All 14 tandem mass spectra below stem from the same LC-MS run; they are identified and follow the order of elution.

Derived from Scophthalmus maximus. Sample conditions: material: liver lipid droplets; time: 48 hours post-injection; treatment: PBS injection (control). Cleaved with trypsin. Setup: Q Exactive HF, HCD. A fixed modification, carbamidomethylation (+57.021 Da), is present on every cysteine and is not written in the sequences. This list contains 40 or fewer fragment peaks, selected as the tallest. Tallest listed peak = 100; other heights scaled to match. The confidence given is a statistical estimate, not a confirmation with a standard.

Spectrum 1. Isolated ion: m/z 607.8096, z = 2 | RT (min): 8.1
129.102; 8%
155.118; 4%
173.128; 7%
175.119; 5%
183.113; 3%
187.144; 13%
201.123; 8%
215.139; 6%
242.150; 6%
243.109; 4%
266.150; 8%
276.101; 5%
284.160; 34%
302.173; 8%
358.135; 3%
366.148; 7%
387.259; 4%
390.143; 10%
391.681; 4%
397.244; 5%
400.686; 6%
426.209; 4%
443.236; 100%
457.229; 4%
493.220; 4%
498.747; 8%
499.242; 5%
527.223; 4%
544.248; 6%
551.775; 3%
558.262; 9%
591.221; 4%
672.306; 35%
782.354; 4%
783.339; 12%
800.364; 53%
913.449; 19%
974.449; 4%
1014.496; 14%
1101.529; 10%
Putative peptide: LSTLQNDPGNR
Certainty: very high, 99%
Calculated monoisotopic mass: 1213.6051 Da | Bonds covered: 8 of 10
Peak identities: a2 at 173.13, y1 at 175.12, b2-H2O at 183.11, int(TL-CO) at 187.14, b2 at 201.12, int(TL) at 215.14, int(LQ) at 242.15, int(QN) at 243.11, b3-H2O at 284.16, b3 at 302.17, int(QND) at 358.14, y7-H2O++ at 391.68, b4-H2O at 397.24, y7++ at 400.69, y4-NH3 at 426.21, y4 at 443.24, y8++ at 457.23, y9-H2O++ at 498.75, y9-NH3++ at 499.24, y5 at 558.26, y6 at 672.31, y7-H2O at 782.35, y7-NH3 at 783.34, y7 at 800.36, y8 at 913.45, y9 at 1014.50, y10 at 1101.53

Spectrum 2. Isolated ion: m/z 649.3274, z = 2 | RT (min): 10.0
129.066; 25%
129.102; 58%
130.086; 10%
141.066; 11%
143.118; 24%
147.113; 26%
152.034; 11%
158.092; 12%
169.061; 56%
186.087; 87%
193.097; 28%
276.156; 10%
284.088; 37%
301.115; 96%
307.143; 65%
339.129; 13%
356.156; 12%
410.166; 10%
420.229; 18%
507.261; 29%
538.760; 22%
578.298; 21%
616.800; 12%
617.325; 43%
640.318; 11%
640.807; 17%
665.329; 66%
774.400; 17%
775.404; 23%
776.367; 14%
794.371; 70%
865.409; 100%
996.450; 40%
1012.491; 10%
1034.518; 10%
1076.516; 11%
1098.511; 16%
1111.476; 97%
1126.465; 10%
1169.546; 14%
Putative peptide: KATANIM(+15.99)FEEK
Certainty: high, 90%
Calculated monoisotopic mass: 1296.6384 Da | Bonds covered: 4 of 10
Peak identities: y1-H2O at 129.10, y1-NH3 at 130.09, y1 at 147.11, y2 at 276.16, prec-CH4SO++ at 617.33, prec-H2O++ at 640.32, prec-NH3++ at 640.81, y6-H2O at 794.37, y9-CH4SO at 1034.52, y9 at 1098.51, y10 at 1169.55
Likely co-fragmented peptide: GQDMAESASICK/2 at m/z 648.78, with b2 at 186.09, b3 at 301.12, y2 at 307.14, y3 at 420.23, y4 at 507.26, y5 at 578.30, y6 at 665.33, y8 at 865.41, y9 at 996.45, y10 at 1111.48

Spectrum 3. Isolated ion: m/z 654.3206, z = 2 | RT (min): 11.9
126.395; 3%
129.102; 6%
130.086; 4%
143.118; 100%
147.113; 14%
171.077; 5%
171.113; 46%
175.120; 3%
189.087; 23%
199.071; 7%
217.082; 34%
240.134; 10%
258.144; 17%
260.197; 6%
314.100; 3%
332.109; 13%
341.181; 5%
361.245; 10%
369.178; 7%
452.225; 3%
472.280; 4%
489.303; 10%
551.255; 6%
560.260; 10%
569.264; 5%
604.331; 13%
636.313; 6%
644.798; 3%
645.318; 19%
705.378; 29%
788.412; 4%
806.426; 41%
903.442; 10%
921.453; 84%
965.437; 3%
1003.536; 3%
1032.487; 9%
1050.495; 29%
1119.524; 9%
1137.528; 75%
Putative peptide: GLSEDTTDQTLK
Certainty: very high, 99%
Calculated monoisotopic mass: 1306.6252 Da | Bonds covered: 10 of 11
Peak identities: y1-H2O at 129.10, y1-NH3 at 130.09, a2 at 143.12, y1 at 147.11, b2 at 171.11, int(SE-CO) at 189.09, int(SE-H2O) at 199.07, int(SE) at 217.08, b3-H2O at 240.13, b3 at 258.14, y2 at 260.20, int(SED-H2O) at 314.10, int(SED) at 332.11, y3 at 361.25, b4-H2O at 369.18, y8-H2O++ at 452.23, y4-NH3 at 472.28, y4 at 489.30, y10-H2O++ at 560.26, y10++ at 569.26, y5 at 604.33, prec-H2O++ at 645.32, y6 at 705.38, y7-H2O at 788.41, y7 at 806.43, y8-H2O at 903.44, y8 at 921.45, y9-H2O at 1032.49, y9 at 1050.50, y10-H2O at 1119.52, y10 at 1137.53

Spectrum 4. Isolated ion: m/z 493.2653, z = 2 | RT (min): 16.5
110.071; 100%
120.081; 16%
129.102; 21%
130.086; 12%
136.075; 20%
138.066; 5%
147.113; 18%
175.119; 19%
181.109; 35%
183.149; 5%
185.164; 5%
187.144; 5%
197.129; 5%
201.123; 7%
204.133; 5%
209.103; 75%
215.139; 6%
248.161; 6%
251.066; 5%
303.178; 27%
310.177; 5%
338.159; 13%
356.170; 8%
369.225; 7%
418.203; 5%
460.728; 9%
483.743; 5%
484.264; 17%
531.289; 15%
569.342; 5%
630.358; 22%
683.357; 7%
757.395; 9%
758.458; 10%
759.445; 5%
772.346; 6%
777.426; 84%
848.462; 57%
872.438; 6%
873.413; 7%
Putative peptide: HAFVLDAGR
Certainty: very high, 99%
Calculated monoisotopic mass: 984.5141 Da | Bonds covered: 7 of 8
Peak identities: H immonium at 110.07, F immonium at 120.08, y1 at 175.12, a2 at 181.11, b2 at 209.10, y3 at 303.18, b3-H2O at 338.16, b3 at 356.17, y4 at 418.20, prec-H2O++ at 484.26, y5 at 531.29, y6 at 630.36, b6 at 683.36, y7 at 777.43, y8 at 848.46

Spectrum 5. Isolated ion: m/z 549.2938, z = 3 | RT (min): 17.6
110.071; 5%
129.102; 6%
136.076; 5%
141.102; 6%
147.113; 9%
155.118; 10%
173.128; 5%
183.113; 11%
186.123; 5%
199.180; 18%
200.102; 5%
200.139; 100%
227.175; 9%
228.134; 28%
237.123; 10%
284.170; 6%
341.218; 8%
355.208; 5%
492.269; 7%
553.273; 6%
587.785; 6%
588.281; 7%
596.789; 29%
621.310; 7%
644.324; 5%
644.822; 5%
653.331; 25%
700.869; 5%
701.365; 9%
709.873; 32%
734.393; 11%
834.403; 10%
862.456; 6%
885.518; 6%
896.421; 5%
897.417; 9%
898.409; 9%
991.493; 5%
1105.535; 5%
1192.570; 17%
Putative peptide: NILLSNEQLEHAHK
Certainty: very high, 99%
Calculated monoisotopic mass: 1644.8584 Da | Bonds covered: 12 of 13
Peak identities: H immonium at 110.07, y1-H2O at 129.10, y1 at 147.11, int(IL-CO) at 199.18, a2 at 200.14, int(IL) at 227.18, b2 at 228.13, y2 at 284.17, b3 at 341.22, y3 at 355.21, y4 at 492.27, y9++ at 553.27, y10-H2O++ at 587.79, y10-NH3++ at 588.28, y10++ at 596.79, y5 at 621.31, y11-H2O++ at 644.32, y11-NH3++ at 644.82, y11++ at 653.33, y12-H2O++ at 700.87, y12-NH3++ at 701.37, y12++ at 709.87, y6 at 734.39, y7 at 862.46, y8 at 991.49, y9 at 1105.54, y10 at 1192.57

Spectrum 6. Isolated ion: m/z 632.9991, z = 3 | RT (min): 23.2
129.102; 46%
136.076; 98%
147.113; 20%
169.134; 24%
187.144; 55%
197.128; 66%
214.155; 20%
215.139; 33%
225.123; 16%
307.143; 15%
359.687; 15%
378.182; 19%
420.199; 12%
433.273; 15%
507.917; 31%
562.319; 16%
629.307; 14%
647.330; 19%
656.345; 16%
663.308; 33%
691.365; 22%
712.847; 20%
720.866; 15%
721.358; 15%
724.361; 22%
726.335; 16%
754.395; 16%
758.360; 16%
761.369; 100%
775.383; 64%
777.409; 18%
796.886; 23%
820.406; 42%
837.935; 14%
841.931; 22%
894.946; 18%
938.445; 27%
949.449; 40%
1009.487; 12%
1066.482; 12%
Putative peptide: TLELETQSQIHSNQLR
Certainty: high, 90%
Calculated monoisotopic mass: 1895.9701 Da | Bonds covered: 5 of 15
Peak identities: a2 at 187.14, b2-H2O at 197.13, b2 at 215.14, y11++ at 656.35, y12++ at 720.87, y6 at 754.40, y13++ at 777.41, b14-NH3++ at 796.89, y14++ at 841.93
Likely co-fragmented peptide: QLEDEQNNLKEQLEEEESAKK/4 at m/z 633.56, with y1 at 147.11, y5 at 562.32, y6 at 691.37, y7 at 820.41, y8 at 949.45

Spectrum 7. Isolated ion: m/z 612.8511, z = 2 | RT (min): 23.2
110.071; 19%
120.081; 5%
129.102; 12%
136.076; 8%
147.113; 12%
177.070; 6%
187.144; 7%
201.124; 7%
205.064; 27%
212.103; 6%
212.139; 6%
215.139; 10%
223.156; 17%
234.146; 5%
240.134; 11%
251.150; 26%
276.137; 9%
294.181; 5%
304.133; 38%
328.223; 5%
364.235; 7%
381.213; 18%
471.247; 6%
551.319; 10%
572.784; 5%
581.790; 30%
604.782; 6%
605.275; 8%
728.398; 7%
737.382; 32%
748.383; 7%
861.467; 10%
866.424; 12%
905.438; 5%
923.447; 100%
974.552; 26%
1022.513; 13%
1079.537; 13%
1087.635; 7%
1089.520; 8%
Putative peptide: HLILSAVAGESK
Certainty: very high, 99%
Calculated monoisotopic mass: 1223.6874 Da | Bonds covered: 6 of 11
Peak identities: H immonium at 110.07, y1-H2O at 129.10, y1 at 147.11, a2 at 223.16, y2 at 234.15, b2 at 251.15, b3 at 364.24, y8 at 748.38, y9 at 861.47, y10 at 974.55, y11 at 1087.64
Likely co-fragmented peptide: M(+15.99)GVGEGEGISFK/2 at m/z 613.79, with b2 at 205.06, y2 at 294.18, b3 at 304.13, y3 at 381.21, y5 at 551.32, y7 at 737.38, y8 at 866.42, y9 at 923.45, y10 at 1022.51, y11 at 1079.54

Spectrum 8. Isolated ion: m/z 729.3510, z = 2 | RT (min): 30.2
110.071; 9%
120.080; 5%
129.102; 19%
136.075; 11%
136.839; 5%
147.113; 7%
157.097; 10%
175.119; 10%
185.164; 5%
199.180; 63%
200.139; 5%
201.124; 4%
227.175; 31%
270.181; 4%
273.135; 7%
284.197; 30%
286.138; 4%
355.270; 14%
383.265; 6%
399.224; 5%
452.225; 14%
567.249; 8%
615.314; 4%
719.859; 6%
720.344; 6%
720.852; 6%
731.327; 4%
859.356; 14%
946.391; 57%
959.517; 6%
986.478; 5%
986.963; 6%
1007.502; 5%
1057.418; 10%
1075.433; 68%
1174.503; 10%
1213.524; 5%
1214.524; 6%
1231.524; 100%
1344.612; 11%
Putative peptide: ILGVESEYDYNR
Certainty: very high, 99%
Calculated monoisotopic mass: 1456.6834 Da | Bonds covered: 9 of 11
Peak identities: int(GV-CO) at 129.10, Y immonium at 136.08, int(GV) at 157.10, y1 at 175.12, a2 at 199.18, b2 at 227.18, int(LGV) at 270.18, b3 at 284.20, int(GVE) at 286.14, a4 at 355.27, b4 at 383.27, int(LGVE) at 399.22, y3 at 452.23, y4 at 567.25, prec-H2O++ at 720.34, prec-H2O++ M+1 at 720.85, y6 at 859.36, y7 at 946.39, y8-H2O at 1057.42, y8 at 1075.43, y9 at 1174.50, y10-H2O at 1213.52, y10-H2O M+1 at 1214.52, y10 at 1231.52, y11 at 1344.61

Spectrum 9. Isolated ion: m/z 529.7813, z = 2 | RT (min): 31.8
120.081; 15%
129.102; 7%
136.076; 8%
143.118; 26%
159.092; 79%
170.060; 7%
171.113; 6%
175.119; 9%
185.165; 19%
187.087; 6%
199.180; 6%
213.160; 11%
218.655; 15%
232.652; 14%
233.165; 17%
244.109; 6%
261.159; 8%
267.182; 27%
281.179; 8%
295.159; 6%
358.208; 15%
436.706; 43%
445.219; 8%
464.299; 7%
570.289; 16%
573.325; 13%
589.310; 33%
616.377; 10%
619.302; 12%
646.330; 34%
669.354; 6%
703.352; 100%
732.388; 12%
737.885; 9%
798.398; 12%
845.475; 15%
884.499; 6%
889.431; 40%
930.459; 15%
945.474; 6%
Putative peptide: LFEVPDPNK
Certainty: high, 90%
Calculated monoisotopic mass: 1057.5444 Da | Bonds covered: 6 of 8
Peak identities: F immonium at 120.08, y1-H2O at 129.10, a2 at 233.17, b2 at 261.16, y3 at 358.21, y5 at 570.29, y6 at 669.35, b7 at 798.40, y8 at 945.47
Likely co-fragmented peptide: GLWGGPGPYR/2 at m/z 530.27, with b2 at 171.11, y1 at 175.12, y5 at 589.31, y6 at 646.33, y7 at 703.35, y8 at 889.43

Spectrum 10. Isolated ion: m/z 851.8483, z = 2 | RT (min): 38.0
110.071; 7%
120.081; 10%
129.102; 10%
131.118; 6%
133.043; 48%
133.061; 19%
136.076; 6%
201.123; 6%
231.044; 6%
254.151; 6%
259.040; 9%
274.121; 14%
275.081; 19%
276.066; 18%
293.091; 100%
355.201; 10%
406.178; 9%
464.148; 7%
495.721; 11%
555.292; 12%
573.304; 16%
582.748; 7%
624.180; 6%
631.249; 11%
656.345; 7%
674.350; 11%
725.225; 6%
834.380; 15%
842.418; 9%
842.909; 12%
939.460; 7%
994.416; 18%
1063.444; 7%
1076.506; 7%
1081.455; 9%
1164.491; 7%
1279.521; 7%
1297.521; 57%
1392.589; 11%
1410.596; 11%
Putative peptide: TPGVFATCCSTDLCN
Certainty: very high, 98%
Calculated monoisotopic mass: 1701.6797 Da | Bonds covered: 9 of 14
Peak identities: F immonium at 120.08, C(cam) immonium at 133.04, y1 at 133.06, int(PGV) at 254.15, int(LC) at 274.12, y2-H2O at 275.08, y2-NH3 at 276.07, y2 at 293.09, b4 at 355.20, y3 at 406.18, int(CSTD) at 464.15, b6-H2O at 555.29, b6 at 573.30, b7-H2O at 656.35, b7 at 674.35, b8 at 834.38, b9 at 994.42, b10-H2O at 1063.44, b10 at 1081.46, b11-H2O at 1164.49, b12-H2O at 1279.52, b12 at 1297.52, b13-H2O at 1392.59, b13 at 1410.60

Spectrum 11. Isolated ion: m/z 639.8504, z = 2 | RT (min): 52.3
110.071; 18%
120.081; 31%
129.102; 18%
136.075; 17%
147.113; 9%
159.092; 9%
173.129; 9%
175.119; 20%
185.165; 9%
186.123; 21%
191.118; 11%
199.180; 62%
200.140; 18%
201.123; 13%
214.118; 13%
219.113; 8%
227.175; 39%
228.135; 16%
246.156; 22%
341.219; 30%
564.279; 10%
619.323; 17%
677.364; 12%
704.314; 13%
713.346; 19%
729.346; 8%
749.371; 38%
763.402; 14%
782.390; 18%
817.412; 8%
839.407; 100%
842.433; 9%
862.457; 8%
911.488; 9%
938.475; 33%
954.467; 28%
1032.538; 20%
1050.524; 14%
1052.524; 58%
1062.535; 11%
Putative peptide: LLNVGYMEALR
Certainty: very high, 99%
Calculated monoisotopic mass: 1277.6802 Da | Bonds covered: 6 of 10
Peak identities: Y immonium at 136.08, y1 at 175.12, int(NV-CO) at 186.12, a2 at 199.18, int(LN-CO) at 200.14, int(NV) at 214.12, b2 at 227.18, int(LN) at 228.14, b3 at 341.22, y5 at 619.32, y6 at 782.39, y7 at 839.41, y8 at 938.48, y9 at 1052.52

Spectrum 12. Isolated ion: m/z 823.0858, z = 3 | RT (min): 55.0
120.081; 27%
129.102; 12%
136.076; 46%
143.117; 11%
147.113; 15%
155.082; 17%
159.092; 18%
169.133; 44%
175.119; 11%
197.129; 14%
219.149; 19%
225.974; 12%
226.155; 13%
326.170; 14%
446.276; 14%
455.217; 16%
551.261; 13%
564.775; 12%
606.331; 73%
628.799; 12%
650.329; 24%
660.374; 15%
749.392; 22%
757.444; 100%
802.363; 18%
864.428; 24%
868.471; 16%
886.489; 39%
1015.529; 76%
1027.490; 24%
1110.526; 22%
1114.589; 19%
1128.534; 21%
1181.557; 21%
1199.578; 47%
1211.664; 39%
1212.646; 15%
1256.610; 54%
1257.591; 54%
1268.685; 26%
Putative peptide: GLGADHVVDYTAGPVEEPLSALEK
Certainty: very high, 99%
Calculated monoisotopic mass: 2466.2278 Da | Bonds covered: 13 of 23
Peak identities: y1-H2O at 129.10, Y immonium at 136.08, a2 at 143.12, y1 at 147.11, int(GP) at 155.08, int(PV-CO) at 169.13, int(PV) at 197.13, int(PVE) at 326.17, int(PVEE) at 455.22, b6 at 551.26, b11++ at 564.78, y11++ at 606.33, b13++ at 628.80, b7 at 650.33, b8 at 749.39, y7 at 757.44, b9 at 864.43, y8-H2O at 868.47, y8 at 886.49, y9 at 1015.53, b10 at 1027.49, b11-H2O at 1110.53, y10 at 1114.59, b11 at 1128.53, b12-H2O at 1181.56, b12 at 1199.58, y11 at 1211.66, b13 at 1256.61, y12 at 1268.69

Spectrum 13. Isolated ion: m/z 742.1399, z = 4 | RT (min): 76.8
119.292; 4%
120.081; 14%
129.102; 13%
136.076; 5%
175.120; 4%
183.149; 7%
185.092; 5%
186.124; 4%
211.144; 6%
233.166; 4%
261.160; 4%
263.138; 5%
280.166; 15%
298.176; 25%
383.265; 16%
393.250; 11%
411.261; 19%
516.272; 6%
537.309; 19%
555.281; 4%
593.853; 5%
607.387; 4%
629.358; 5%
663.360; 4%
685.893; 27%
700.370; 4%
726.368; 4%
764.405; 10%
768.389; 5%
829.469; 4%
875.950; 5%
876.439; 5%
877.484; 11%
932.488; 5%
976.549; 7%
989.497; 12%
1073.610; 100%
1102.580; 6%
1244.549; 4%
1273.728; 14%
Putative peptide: GKPFNPHLIM(+15.99)NNAVSNIICSLIFGHR
Certainty: high, 90%
Calculated monoisotopic mass: 2964.5215 Da | Bonds covered: 8 of 25
Peak identities: F immonium at 120.08, y1 at 175.12, b2 at 186.12, y4 at 516.27, y5 at 629.36, y12-NH3++ at 700.37, y7 at 829.47, b16++ at 875.95, b17++ at 932.49, y8 at 989.50, y9 at 1102.58
Likely co-fragmented peptide: IPSLPVITFNLGGR/2 at m/z 742.44, with b2 at 211.14, b3 at 298.18, b4 at 411.26, b6 at 607.39, y6 at 663.36, y7 at 764.41, y10 at 1073.61, y12 at 1273.73

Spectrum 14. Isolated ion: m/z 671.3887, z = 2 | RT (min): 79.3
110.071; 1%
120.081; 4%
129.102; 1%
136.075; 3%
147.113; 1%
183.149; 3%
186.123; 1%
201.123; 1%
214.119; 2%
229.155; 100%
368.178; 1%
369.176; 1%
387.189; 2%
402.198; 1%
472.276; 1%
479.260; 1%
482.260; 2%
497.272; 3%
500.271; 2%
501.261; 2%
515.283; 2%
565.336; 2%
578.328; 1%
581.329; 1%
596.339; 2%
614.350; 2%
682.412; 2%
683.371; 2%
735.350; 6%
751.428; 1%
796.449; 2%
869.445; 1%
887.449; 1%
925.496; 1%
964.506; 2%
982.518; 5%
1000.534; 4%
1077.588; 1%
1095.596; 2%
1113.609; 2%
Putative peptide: LGGTSVVSLEGLPI
Certainty: high, 90%
Calculated monoisotopic mass: 1340.7551 Da | Bonds covered: 4 of 13
Peak identities: int(SL) at 201.12, y2 at 229.16, int(SLEG) at 387.19, b6-H2O at 497.27, b6 at 515.28, b7-H2O at 596.34, b7 at 614.35, b8-H2O at 683.37, b9-H2O at 796.45, b10-H2O at 925.50, b11-H2O at 982.52, b11 at 1000.53, b12-H2O at 1095.60, b12 at 1113.61